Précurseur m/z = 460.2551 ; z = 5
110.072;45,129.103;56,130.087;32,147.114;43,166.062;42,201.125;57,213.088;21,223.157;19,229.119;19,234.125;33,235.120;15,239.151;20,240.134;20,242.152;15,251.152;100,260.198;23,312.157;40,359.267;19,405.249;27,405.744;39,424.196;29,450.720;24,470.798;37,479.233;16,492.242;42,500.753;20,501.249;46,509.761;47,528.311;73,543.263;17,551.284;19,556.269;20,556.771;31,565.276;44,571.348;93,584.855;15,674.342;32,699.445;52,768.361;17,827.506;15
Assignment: IHSAQHPETQLDLQKPDVIK, 99%
Molecular formula: C101H165N29O32; Calculated mass: 2296.2175 Da; Precursor mass error: +9.4 ppm; Matched intensity: 79%; From protein: Centrosomal protein of 85 kDa (CEP85, Q6P2H3); Position in protein: 708-727; Precursor neutral mass: 2296.239 Da; Order not shown by the fragments: I1-H2, S3-H6, P7-E8, P16-D17
Interpreted peaks: 251.152 = b2, 571.348 = y5, 528.311 = y9 2+, 201.125 = internal LD-CO, 129.103 = y1-H2O, 699.445 = y6, 501.249 = b9 2+, 110.072 = immonium H, 565.276 = b10 2+, 147.114 = y1, 492.242 = b9-H2O 2+, 312.157 = internal PDV, 405.744 = y7-NH3 2+, 470.798 = y8 2+, 130.087 = y1-NH3, 674.342 = b6, 424.196 = internal HSAQ, 405.249 = y7-H2O 2+, 450.720 = b8 2+, 260.198 = y2, 213.088 = internal PD, 556.269 = b10-H2O 2+, 359.267 = y3, 229.119 = internal LD, 223.157 = a2, 235.120 = internal HP, 242.152 = internal QL, 584.855 = y10 2+, 827.506 = y7

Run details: The sample was obtained from Homo sapiens. The spectra were recorded with HCD fragmentation.